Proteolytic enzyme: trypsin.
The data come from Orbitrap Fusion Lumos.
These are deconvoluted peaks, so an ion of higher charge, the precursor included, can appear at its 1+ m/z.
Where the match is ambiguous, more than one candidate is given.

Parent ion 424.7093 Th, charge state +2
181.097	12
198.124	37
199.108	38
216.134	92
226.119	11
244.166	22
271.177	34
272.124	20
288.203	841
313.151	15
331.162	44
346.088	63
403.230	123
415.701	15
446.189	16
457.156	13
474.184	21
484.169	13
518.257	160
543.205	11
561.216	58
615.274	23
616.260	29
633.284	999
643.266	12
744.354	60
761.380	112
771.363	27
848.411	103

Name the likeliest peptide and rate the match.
{"SKDDDLR": "very strong"}

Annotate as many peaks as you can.
m/z 198.124: b2-H2O
m/z 199.108: b2-NH3
m/z 216.134: b2
m/z 271.177: y2-NH3
m/z 288.203: y2
m/z 313.151: b3-H2O
m/z 331.162: b3
m/z 346.088: int DDD
m/z 403.230: y3
m/z 415.701: precursor-H2O(2+)
m/z 446.189: b4
m/z 474.184: int KDDD
m/z 518.257: y4
m/z 543.205: b5-H2O
m/z 561.216: b5
m/z 615.274: y5-H2O
m/z 616.260: y5-NH3
m/z 633.284: y5
m/z 744.354: y6-NH3
m/z 761.380: y6
m/z 848.411: precursor

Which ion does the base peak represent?
m/z 633.284 is identified as y5, representing the last 5 residues (DDDLR), charge 1+.